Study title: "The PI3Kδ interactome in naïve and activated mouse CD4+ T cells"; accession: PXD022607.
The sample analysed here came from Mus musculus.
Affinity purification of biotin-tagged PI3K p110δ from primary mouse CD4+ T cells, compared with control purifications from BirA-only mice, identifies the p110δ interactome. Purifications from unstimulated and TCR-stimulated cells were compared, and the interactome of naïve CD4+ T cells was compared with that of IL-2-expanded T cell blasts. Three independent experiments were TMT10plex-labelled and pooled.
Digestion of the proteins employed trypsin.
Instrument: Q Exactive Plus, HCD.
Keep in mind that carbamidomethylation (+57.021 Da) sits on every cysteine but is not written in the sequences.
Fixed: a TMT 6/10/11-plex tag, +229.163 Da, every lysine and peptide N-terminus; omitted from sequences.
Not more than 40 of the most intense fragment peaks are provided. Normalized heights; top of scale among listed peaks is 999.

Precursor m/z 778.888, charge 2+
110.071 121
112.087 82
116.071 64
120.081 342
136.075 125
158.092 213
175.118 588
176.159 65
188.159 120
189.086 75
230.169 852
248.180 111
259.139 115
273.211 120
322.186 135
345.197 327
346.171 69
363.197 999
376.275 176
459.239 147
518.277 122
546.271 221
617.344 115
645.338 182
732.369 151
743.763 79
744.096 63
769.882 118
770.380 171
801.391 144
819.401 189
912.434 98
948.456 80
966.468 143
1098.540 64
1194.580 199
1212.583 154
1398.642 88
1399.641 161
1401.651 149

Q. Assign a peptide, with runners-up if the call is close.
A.
1) DNSVSSFLDSTR 99%

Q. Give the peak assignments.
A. {"112.087": "imm(R-NH3)", "120.081": "imm(F)", "158.092": "y1-NH3", "175.118": "y1", "189.086": "internal-ST", "230.169": "intact tag", "259.139": "y2-NH3", "345.197": "b1", "346.171": "y3-NH3", "363.197": "y3", "459.239": "b2", "518.277": "a3", "546.271": "b3", "617.344": "a4", "645.338": "b4", "732.369": "b5", "769.882": "precursor-H2O++", "770.380": "precursor-NH3++", "801.391": "b6-H2O", "819.401": "b6", "912.434": "y8", "948.456": "b7-H2O", "966.468": "b7", "1098.540": "y10", "1194.580": "b9", "1212.583": "y11"}

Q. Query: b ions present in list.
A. b1, b2, b3, b4, b5, b6, b7 and b9.

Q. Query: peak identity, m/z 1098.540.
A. The ion y10 gives the peak at m/z 1098.540; it corresponds to the last 10 residues (SVSSFLDSTR), charge 1+.